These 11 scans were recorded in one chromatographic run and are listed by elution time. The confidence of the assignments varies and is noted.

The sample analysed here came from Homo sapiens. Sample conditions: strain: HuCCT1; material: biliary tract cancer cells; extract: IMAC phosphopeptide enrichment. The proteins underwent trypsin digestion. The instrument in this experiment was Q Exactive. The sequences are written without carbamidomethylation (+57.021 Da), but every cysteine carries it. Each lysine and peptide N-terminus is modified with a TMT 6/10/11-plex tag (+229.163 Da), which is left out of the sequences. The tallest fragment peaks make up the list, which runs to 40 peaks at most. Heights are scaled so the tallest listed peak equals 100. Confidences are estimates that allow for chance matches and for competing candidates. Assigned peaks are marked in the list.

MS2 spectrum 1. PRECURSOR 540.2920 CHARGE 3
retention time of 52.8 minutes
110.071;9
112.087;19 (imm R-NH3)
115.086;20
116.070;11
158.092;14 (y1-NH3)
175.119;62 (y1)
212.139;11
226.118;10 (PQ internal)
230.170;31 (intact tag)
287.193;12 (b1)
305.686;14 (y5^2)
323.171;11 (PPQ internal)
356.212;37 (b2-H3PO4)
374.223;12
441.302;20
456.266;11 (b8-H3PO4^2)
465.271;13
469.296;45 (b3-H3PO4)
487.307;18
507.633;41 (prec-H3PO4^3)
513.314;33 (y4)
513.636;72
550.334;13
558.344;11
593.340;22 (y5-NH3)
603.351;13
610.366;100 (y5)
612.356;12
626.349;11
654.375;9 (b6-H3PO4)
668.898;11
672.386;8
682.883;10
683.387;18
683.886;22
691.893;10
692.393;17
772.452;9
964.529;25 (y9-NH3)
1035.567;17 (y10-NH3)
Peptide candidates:
1) GS[+79.9663]LAGGTRPPQLR (55%)
2) GSLAGGT[+79.9663]RPPQLR (45%)
Protein match: G-protein coupled receptor 39 (GPR39, O43194) | Protein's organism: Homo sapiens | Observed mass: 1617.854 Da

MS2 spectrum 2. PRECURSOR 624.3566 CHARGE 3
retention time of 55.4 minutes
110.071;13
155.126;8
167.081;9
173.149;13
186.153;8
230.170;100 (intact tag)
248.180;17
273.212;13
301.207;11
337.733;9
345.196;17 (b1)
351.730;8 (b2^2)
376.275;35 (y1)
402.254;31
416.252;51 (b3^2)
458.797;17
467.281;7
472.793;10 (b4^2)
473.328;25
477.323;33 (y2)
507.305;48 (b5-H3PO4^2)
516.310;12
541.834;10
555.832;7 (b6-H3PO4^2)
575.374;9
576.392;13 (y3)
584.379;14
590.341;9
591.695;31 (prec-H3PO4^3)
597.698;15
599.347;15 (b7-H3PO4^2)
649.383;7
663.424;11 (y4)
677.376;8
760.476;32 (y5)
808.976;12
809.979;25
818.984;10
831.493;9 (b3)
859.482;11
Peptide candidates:
1) DKEIS[+79.9663]PSVTK (99%)
Modified residues: phosphorylation on S5 | Protein match: RING1 and YY1-binding protein (RYBP, Q8N488) | Protein's organism: Homo sapiens | Observed mass: 1870.048 Da

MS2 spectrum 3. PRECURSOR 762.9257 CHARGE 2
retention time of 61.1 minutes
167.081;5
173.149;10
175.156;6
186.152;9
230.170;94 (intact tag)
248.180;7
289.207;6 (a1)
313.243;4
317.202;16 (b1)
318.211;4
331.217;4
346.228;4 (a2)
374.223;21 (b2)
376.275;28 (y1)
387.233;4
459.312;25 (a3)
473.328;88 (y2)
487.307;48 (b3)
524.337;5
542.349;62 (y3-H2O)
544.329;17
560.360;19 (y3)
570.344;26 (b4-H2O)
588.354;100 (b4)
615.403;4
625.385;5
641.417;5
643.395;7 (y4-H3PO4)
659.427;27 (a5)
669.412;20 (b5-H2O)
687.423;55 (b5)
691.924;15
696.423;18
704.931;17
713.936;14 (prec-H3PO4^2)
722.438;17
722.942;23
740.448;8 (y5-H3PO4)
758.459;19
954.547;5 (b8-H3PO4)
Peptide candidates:
1) SGLTVPT[+79.9663]SPK (70%)
2) SGLTVPTS[+79.9663]PK (30%)
Protein match: Programmed cell death protein 4 (PDCD4, Q53EL6) | Protein's organism: Homo sapiens | Observed mass: 1523.837 Da

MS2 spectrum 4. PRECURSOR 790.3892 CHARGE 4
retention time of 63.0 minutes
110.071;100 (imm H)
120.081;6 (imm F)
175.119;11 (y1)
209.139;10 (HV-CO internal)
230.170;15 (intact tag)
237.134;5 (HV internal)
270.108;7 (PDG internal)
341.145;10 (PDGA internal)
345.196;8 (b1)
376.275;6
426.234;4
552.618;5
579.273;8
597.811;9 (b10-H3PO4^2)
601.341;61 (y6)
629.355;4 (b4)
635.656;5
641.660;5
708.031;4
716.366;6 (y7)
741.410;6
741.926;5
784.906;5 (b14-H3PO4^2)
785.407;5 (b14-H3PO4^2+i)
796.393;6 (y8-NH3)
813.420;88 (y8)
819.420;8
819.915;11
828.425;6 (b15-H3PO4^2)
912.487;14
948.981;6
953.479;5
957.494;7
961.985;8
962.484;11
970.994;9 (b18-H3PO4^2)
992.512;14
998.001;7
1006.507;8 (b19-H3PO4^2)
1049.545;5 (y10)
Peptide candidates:
1) DAGRPGERGS[+79.9663]GGLFSPSTAHVPDGALGQR (80%)
2) DAGRPGERGSGGLFS[+79.9663]PSTAHVPDGALGQR (5%)
Protein match: 182 kDa tankyrase-1-binding protein (TNKS1BP1, Q9C0C2) | Protein's organism: Homo sapiens | Observed mass: 3157.528 Da

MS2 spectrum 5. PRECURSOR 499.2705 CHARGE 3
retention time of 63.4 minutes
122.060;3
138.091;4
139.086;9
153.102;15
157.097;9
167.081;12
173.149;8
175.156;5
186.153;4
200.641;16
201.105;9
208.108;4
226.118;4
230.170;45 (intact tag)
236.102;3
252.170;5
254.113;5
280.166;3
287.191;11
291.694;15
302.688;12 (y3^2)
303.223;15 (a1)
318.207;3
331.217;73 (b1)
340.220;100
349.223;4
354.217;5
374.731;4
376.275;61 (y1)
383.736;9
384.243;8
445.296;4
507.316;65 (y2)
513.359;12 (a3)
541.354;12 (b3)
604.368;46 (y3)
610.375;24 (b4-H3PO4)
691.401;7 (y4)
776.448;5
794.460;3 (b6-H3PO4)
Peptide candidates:
1) TPLS[+79.9663]PSPMK (99%)
Modified residues: phosphorylation on S4 | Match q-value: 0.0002 | Protein match: Cytospin-A (SPECC1L, Q69YQ0) | Protein's organism: Homo sapiens | Observed mass: 1494.790 Da

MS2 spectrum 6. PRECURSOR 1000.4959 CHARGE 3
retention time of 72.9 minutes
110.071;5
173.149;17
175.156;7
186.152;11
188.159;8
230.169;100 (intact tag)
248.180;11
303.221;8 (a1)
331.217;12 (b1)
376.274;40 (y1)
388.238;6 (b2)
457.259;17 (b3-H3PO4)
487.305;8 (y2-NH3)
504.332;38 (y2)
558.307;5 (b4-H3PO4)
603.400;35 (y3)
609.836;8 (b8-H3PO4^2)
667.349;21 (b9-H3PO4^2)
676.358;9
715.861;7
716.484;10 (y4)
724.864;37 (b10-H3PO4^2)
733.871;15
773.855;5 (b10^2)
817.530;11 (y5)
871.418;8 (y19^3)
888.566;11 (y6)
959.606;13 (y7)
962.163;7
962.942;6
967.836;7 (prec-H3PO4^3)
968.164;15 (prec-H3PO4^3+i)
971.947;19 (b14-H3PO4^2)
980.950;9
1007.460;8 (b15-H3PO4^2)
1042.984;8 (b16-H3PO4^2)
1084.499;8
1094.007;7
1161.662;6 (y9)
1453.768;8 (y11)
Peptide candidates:
1) TGS[+79.9663]TSSKEDDYESDAATIVQK (75%)
2) TGST[+79.9663]SSKEDDYESDAATIVQK (10%)
3) TGSTS[+79.9663]SKEDDYESDAATIVQK (5%)
Protein match: E3 ubiquitin-protein ligase UBR4 (UBR4, Q5T4S7) | Protein's organism: Homo sapiens | Observed mass: 2998.466 Da

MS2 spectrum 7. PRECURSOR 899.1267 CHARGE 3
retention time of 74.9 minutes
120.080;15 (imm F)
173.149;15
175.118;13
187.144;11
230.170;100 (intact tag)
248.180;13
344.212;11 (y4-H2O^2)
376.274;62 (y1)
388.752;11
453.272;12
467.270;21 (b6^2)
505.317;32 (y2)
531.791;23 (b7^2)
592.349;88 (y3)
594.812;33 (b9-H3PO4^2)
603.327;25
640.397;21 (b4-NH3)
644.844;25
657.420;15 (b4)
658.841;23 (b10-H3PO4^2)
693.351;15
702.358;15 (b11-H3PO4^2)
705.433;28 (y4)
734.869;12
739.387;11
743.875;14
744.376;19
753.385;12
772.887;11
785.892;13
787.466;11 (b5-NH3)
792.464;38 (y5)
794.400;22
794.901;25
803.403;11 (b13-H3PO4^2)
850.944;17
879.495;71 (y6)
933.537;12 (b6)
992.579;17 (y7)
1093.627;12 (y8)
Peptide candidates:
1) RSLAFEEGS[+79.9663]QSTTISSLSEK (98%)
Modified residues: phosphorylation on S9 | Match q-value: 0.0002 | Protein match: Serine-protein kinase ATM (ATM, Q13315) | Protein's organism: Homo sapiens | Observed mass: 2694.358 Da

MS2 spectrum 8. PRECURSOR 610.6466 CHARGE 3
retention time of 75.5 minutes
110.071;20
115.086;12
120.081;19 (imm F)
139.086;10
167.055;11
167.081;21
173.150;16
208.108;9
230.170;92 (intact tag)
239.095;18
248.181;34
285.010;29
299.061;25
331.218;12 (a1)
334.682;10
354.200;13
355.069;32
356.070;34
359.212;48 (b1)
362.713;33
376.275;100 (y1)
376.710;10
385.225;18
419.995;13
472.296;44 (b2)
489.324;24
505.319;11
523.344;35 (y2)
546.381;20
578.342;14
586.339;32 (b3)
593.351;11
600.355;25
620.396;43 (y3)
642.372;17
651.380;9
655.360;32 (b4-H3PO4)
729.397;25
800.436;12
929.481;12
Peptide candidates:
1) ELNS[+79.9663]PQMTPFK (98%)
Modified residues: phosphorylation on S4 | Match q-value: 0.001 | Protein match: Breast cancer type 2 susceptibility protein (BRCA2, P51587) | Protein's organism: Homo sapiens | Observed mass: 1828.918 Da

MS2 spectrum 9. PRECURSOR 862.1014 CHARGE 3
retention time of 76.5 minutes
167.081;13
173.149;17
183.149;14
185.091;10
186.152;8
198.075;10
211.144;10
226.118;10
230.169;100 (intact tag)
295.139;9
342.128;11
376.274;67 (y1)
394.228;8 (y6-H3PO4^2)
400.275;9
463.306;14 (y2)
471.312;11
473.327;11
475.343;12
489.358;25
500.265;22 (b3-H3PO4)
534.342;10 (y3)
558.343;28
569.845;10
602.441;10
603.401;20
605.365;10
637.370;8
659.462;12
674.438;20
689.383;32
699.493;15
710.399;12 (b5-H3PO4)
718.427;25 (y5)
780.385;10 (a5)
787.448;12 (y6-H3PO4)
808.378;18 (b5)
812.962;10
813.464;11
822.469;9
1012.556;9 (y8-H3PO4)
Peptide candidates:
1) SNS[+79.9663]PLPSIQLQPQS[+79.9663]PSASK (85%)
Modified residues: phosphorylation on S3 and phosphorylation on S14 | Protein match: Protocadherin-1 (PCDH1, Q08174) | Protein's organism: Homo sapiens | Observed mass: 2583.282 Da

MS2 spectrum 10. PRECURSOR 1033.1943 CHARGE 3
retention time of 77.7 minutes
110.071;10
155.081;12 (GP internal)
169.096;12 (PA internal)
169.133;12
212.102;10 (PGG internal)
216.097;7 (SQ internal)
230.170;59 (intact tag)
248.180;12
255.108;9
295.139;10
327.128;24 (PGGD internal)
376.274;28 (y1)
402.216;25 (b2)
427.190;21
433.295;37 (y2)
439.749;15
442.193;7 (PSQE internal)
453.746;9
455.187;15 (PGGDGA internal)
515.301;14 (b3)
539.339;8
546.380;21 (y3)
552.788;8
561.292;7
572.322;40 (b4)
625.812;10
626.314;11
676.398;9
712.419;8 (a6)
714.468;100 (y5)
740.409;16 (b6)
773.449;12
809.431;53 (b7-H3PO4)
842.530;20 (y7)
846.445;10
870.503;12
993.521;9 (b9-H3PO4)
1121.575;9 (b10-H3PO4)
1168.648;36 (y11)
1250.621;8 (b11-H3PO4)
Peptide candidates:
1) GDLGPAS[+79.9663]PSQELGSQPVPGGDGAPALGK (98%)
Modified residues: phosphorylation on S7 | Protein match: Taperin (TPRN, Q4KMQ1) | Protein's organism: Homo sapiens | Observed mass: 3096.561 Da

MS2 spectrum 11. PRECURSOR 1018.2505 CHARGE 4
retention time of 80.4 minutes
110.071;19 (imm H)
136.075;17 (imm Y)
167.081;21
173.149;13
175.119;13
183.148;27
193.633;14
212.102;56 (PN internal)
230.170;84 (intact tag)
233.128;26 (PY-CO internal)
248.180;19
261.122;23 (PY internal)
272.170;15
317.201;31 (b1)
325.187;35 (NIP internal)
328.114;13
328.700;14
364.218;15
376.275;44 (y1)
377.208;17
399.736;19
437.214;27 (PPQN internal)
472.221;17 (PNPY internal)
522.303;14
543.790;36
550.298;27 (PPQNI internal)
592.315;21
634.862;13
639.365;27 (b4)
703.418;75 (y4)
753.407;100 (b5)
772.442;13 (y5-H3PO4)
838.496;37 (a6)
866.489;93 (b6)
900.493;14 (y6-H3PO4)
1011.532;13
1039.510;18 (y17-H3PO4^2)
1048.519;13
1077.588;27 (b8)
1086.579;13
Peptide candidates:
1) SPPQNIPNPYLEDTVPINVCGGHSQQQS[+79.9663]PTEK (85%)
Modified residues: phosphorylation on S28 | Protein match: Junctional cadherin 5-associated protein (JCAD, Q9P266) | Protein's organism: Homo sapiens | Observed mass: 4068.973 Da